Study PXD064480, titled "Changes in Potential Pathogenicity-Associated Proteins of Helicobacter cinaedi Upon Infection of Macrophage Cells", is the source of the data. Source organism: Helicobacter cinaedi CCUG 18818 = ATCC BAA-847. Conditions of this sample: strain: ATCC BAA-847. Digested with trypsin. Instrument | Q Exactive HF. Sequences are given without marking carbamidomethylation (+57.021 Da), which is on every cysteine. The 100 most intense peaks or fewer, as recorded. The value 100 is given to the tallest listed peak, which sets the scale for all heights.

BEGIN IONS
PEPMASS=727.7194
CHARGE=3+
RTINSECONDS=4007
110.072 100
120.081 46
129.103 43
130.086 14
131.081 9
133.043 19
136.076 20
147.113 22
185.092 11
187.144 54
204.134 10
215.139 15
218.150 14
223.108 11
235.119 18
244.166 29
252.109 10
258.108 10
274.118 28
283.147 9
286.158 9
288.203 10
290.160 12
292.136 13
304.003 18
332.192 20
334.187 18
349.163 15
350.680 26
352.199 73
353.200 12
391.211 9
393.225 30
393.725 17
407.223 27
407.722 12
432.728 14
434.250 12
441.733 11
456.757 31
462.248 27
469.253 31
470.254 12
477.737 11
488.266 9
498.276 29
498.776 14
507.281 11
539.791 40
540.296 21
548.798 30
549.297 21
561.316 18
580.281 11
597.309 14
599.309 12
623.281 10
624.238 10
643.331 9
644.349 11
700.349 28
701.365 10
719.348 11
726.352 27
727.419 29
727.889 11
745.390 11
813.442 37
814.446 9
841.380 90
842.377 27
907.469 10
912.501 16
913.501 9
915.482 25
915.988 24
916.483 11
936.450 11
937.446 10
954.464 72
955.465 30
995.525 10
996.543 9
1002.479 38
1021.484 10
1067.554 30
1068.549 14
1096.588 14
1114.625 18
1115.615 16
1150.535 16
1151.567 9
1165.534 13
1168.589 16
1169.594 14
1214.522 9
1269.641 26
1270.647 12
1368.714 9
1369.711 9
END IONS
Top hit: TIHPGHGIVTTLIDEQHNAK
Est. probability: 0.99
Other possibilities: none
Modified residues: none
Intensity explained: 66%
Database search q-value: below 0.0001
Fragment ions:
mz,ion
110.072,imm(H)
841.380,y_7
352.199,b_3
954.464,y_8
187.144,a_2
129.103,y_1-H2O
813.442,b_8
456.757,b_9++
469.253,y_4
955.465,y_8 iso1
548.798,b_11-H2O++
1067.554,y_9
498.276,b_10-H2O++
700.349,b_7
462.248,int PGHGI
842.377,y_7 iso1
407.223,b_8++
350.680,b_7++
1269.641,y_11
915.482,y_17++
915.988,y_17++ iso1
147.113,y_1
549.297,b_11-H2O++ iso1
332.192,y_3
235.119,int HP
561.316,int PGHGIV
334.187,b_3-H2O
1168.589,y_10
912.501,b_9
215.139,b_2
349.163,int PGHG
130.086,y_1-NH3
1068.549,y_9 iso1
597.309,y_5
498.776,b_10-H2O++ iso1
1169.594,y_10 iso1
1096.588,b_11-H2O
218.150,y_2
470.254,y_4 iso1
1270.647,y_11 iso1
407.722,b_8++ iso1
353.200,b_3 iso1
936.450,y_8-H2O
477.737,y_8++
580.281,y_5-NH3
507.281,b_10++
916.483,y_17++ iso2
937.446,y_8-H2O iso1
258.108,int EQ
252.109,int HN
1368.714,y_12
814.446,b_8 iso1
643.331,b_6
488.266,b_5-H2O
1369.711,y_12 iso1
1151.567,y_10-NH3
913.501,b_9 iso1